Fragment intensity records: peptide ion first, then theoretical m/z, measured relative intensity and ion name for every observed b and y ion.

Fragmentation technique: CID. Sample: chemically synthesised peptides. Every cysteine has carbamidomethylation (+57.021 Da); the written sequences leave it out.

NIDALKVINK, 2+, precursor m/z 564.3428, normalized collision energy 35
(228.134, 23) "b2+"
(261.156, 20) "y2+"
(301.205, 1) "y5++"
(328.192, 2) "b6++"
(343.161, 11) "b3+"
(374.240, 13) "y3+"
(377.727, 1) "b7++"
(393.266, 14) "y7++"
(414.198, 18) "b4+"
(450.779, 45) "y8++"
(473.308, 22) "y4+"
(491.290, 3) "b9++"
(507.321, 23) "y9++"
(527.282, 30) "b5+"
(601.403, 23) "y5+"
(655.377, 2) "b6+"
(714.487, 23) "y6+"
(754.446, 16) "b7+"
(785.524, 35) "y7+"
(867.530, 16) "b8+"
(900.551, 100) "y8+"
(981.573, 9) "b9+"
(1013.635, 1) "y9+"

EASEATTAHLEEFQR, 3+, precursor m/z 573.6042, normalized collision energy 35
(175.119, 1) "y1+"
(201.087, 1) "b2+"
(225.627, 1) "y3++"
(288.119, 7) "b3+"
(290.148, 1) "y4++"
(303.178, 1) "y2+"
(411.211, 1) "y6++"
(417.162, 1) "b4+"
(450.246, 4) "y3+"
(479.741, 12) "y7++"
(488.199, 3) "b5+"
(506.241, 1) "b10++"
(515.259, 12) "y8++"
(565.783, 29) "y9++"
(579.289, 5) "y4+"
(589.246, 1) "b6+"
(616.307, 98) "y10++"
(635.283, 1) "b12++"
(651.826, 100) "y11++"
(690.294, 2) "b7+"
(708.331, 2) "y5+"
(716.347, 14) "y12++"
(759.863, 22) "y13++"
(761.331, 4) "b8+"
(772.847, 1) "b14++"
(795.381, 1) "y14++"
(821.415, 1) "y6+"
(898.390, 1) "b9+"
(958.474, 1) "y7+"
(1011.474, 1) "b10+"
(1029.511, 1) "y8+"
(1130.559, 1) "y9+"
(1140.517, 1) "b11+"
(1269.559, 1) "b12+"
(1416.628, 1) "b13+"

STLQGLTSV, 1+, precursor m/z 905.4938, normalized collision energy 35
(302.171, 3) "b3+"
(306.166, 4) "y3+"
(419.250, 3) "y4+"
(430.230, 9) "b4+"
(476.271, 9) "y5+"
(487.251, 11) "b5+"
(600.335, 100) "b6+"
(604.330, 38) "y6+"
(701.383, 89) "b7+"
(717.414, 51) "y7+"
(788.415, 94) "b8+"
(818.462, 3) "y8+"

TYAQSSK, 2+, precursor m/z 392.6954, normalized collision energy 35
(147.113, 1) "y1+"
(225.121, 1) "y4++"
(234.145, 1) "y2+"
(260.640, 1) "y5++"
(265.118, 31) "b2+"
(321.177, 3) "y3+"
(336.155, 4) "b3+"
(342.172, 2) "y6++"
(449.235, 6) "y4+"
(464.214, 1) "b4+"
(520.273, 100) "y5+"
(551.246, 1) "b5+"
(638.278, 1) "b6+"
(683.336, 4) "y6+"

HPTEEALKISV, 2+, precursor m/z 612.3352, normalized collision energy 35
(205.118, 5) "y2+"
(235.119, 98) "b2+"
(318.202, 14) "y3+"
(333.148, 1) "b6++"
(336.167, 1) "b3+"
(389.690, 2) "b7++"
(444.755, 3) "y8++"
(446.297, 15) "y4+"
(453.738, 5) "b8++"
(465.209, 4) "b4+"
(495.279, 3) "y9++"
(510.280, 99) "b9++"
(543.806, 100) "y10++"
(553.796, 49) "b10++"
(559.381, 4) "y5+"
(594.252, 27) "b5+"
(630.419, 5) "y6+"
(665.289, 7) "b6+"
(759.461, 4) "y7+"
(778.373, 47) "b7+"
(888.504, 33) "y8+"
(906.468, 50) "b8+"
(989.551, 88) "y9+"
(1019.552, 6) "b9+"
(1086.604, 16) "y10+"

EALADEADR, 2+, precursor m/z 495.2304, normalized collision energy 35
(175.119, 7) "y1+"
(201.087, 8) "b2+"
(290.146, 15) "y2+"
(314.171, 6) "b3+"
(338.648, 2) "y6++"
(361.183, 30) "y3+"
(385.208, 5) "b4+"
(395.190, 31) "y7++"
(430.709, 1) "y8++"
(490.226, 26) "y4+"
(500.235, 1) "b5+"
(605.253, 100) "y5+"
(629.278, 1) "b6+"
(676.290, 52) "y6+"
(700.315, 1) "b7+"
(789.374, 15) "y7+"
(815.342, 1) "b8+"
(860.411, 4) "y8+"